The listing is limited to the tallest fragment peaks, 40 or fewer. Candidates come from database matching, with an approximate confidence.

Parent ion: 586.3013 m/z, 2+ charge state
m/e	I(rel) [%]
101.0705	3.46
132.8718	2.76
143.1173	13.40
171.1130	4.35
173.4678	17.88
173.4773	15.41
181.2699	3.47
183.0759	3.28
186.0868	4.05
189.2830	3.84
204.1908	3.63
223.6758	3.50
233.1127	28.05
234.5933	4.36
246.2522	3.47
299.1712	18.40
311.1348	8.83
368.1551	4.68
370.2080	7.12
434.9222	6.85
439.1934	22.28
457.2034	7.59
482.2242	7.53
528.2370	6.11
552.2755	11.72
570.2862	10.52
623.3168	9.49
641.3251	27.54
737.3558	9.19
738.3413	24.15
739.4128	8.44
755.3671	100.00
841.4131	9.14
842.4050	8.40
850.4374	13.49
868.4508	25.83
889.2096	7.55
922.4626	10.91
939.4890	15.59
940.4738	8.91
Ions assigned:
Imm-Q	101.0705
internal-AV-CO	143.1173
internal-AV	171.1130
b2-H2O	183.0759
internal-QG	186.0868
y2	233.1127
internal-LAN	299.1712
b3-H2O	311.1348
b4-H2O	368.1551
internal-QGAL	370.2080
b5-H2O	439.1934
b5	457.2034
b6-H2O	552.2755
b6	570.2862
b7-H2O	623.3168
b7	641.3251
b8-H2O	737.3558
b8-NH3	738.3413
b8	755.3671
b9-H2O	850.4374
b9	868.4508
b10-NH3	922.4626
b10	939.4890
Shortlist:
* EAQGALANIAVD (confidence 0.99)
Molecular formula: C49H82N14O19 | Precursor error: -0.0 ppm | Share of listed intensity explained: 76% | Bonds covered: 6 of 11 | Precursor neutral mass: 1170.588 Da | Residues whose order the peaks leave open: E1-A5, V11-D12

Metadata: Sample source (organism): Homo sapiens. Experimental condition: material: B lymphoblastoid cells (EBV-transformed), HLA-DQ8 immunopurified peptides; extract: anti-HLA-DQ immunoaffinity, acid elution. These are peptides measured without any protease digest. The spectra were recorded on Orbitrap Fusion.